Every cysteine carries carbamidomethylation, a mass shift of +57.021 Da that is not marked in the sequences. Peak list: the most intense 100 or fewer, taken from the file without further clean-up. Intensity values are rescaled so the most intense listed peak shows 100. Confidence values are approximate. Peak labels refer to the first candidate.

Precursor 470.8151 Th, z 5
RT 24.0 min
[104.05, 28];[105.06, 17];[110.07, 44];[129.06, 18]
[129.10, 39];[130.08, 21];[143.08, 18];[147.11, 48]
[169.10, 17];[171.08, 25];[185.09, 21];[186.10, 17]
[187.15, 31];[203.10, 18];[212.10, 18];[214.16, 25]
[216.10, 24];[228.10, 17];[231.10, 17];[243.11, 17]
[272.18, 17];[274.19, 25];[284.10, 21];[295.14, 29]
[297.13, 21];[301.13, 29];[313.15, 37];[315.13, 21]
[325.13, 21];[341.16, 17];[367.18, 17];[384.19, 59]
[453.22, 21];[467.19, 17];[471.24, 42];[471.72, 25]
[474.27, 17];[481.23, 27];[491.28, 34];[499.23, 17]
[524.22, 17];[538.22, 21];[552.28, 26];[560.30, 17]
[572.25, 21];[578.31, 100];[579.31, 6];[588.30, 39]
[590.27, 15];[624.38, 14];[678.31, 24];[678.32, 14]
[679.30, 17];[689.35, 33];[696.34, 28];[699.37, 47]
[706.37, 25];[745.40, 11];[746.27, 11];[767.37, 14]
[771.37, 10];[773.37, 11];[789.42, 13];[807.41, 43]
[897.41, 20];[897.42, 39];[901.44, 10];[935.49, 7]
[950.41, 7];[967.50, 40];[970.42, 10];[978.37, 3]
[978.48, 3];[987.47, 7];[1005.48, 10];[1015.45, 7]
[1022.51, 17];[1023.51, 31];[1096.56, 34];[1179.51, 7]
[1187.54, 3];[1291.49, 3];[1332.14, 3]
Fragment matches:
y1+ +K: 147.11
y5+: 491.28
y6+ +S: 578.31
y7+ +Q: 706.37
y8+ +T: 807.41
y9+ +Q: 935.49
y10+ +S: 1022.51
b2+ +AP: 169.10
b4+ +NT: 384.19
b6+ +PA: 552.28
b8+ +SG: 696.34
b9+ +A: 767.37
y1-H2O+: 129.10
y6-H2O+: 560.30
y7-NH3+: 689.35
y8-H2O+: 789.42
y10-NH3+: 1005.48
b8-H2O+: 678.32
b8-NH3+: 679.30
b14-H2O+: 1179.51
int. ASG: 216.10
int. PNT-H2O: 295.14
int. PNT: 313.15
imm M: 104.05
Ranked matches:
1. APNTPASGANGDGSMSQTQSGSTVK | almost certain
PTMs: none
Chemical formula: C92H152N30O40S
Theoretical neutral mass: 2349.0503 Da
Error: -4.7 ppm
Share of listed intensity explained: 38%
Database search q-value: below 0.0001
Organism: Achromobacter lyticus
Neutral mass: 2349.039 Da

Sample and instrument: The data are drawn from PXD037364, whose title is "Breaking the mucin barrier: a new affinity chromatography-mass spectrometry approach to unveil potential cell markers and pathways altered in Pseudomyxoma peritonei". The study's record names Homo sapiens and Trypanosoma cruzi cruzi. The study develops an affinity chromatography protocol to deplete glycoproteins, albumin and immunoglobulins from mucinous pseudomyxoma peritonei tumours so that their proteome can be measured. Soft and hard mucin samples from low- and high-grade tumours were compared with control appendix and normal colon tissue by SWATH label-free quantification. The enzyme used for digestion was trypsin. Instrument for these spectra: TripleTOF 6600.